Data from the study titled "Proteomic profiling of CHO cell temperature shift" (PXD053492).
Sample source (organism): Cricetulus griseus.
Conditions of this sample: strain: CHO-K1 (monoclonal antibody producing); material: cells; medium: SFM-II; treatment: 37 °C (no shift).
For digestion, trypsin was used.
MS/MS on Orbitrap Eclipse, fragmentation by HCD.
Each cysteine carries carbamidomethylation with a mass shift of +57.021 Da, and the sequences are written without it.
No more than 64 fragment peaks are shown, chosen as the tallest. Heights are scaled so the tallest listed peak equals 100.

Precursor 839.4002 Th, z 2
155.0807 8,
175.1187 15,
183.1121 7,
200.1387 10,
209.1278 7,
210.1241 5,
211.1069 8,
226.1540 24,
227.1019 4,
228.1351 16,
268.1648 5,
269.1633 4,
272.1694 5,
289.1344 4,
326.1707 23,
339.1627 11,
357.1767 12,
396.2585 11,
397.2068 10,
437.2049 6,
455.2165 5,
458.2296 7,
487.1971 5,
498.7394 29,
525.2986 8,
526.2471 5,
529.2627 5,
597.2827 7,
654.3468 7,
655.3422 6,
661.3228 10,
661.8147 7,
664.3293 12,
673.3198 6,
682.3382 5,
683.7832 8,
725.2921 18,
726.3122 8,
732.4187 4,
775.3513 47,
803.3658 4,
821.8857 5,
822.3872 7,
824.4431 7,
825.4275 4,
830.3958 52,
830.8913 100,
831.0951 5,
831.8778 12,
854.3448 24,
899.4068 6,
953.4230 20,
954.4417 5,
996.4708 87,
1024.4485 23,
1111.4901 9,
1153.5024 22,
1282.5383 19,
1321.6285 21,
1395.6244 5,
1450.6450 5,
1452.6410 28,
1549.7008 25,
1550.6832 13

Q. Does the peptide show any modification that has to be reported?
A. None.

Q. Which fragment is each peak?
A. {"155.08": "int. PG", "175.12": "y1+", "209.13": "b2-NH3+", "226.15": "b2+", "268.16": "int. PGL", "289.13": "y2-NH3+", "396.26": "b4+", "397.21": "int. PGLE", "525.30": "b5+", "526.25": "int. PGLEE", "597.28": "int. PGLEEA", "654.35": "b6+", "775.35": "y14++", "824.44": "b8+", "830.40": "prec-H2O++", "830.89": "prec-NH3++", "854.34": "y7+", "953.42": "y8+", "1024.45": "y9+", "1153.50": "y10+", "1282.54": "y11+", "1395.62": "y12+", "1452.64": "y13+", "1549.70": "y14+"}

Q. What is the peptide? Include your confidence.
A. KPGLEEAVESTCAMR - firm, 99%

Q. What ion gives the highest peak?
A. The peak at m/z 830.8913 comes from prec-NH3++, that is, the whole peptide after loss of ammonia.

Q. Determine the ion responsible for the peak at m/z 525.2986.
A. m/z: 525.2986 | Ion: b5+ | Description: the first 5 residues (KPGLE), charge 1+

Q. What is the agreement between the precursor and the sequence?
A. The calculated m/z comes out at 839.4004, for an error of -0.2 ppm.